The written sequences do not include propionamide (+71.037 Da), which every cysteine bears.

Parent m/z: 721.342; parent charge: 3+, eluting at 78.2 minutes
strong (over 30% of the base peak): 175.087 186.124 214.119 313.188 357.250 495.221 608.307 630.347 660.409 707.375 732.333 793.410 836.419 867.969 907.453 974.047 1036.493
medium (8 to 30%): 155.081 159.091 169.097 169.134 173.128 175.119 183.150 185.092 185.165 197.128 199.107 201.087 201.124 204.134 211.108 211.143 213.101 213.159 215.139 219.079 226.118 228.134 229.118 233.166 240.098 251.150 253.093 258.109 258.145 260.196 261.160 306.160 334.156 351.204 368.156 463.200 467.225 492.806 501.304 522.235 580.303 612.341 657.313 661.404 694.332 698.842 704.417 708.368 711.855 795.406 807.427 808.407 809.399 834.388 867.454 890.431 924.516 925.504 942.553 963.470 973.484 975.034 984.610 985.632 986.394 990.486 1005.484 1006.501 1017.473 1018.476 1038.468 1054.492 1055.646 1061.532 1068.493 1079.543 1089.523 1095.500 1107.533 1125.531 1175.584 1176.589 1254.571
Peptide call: VQFM[+15.9949]YGEDPSNAM[+15.9949]PVIFGK
Assignment confidence: very likely, 85%
Modifications: oxidation on M4 and oxidation on M13 | Calculated mass: 2160.9860 Da | Explained intensity: 13% | Bonds covered: 8 of 18 | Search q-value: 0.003
Assignments: y(2)-H2O (186.124); y(2) (204.134); b(2)-NH3 (211.108); b(2) (228.134); y(3) (351.204); b(4) (522.235); y(11)-NH3^2 (580.303); y(6) (660.409); y(7) (807.427); b(8) (986.394); y(10)-H2O (1061.532); y(10) (1079.543); y(11) (1176.589)

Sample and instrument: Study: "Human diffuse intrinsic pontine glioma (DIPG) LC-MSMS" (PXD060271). The specimen is from Homo sapiens. Digestion enzyme: trypsin. These are HCD spectra acquired on Q Exactive HF.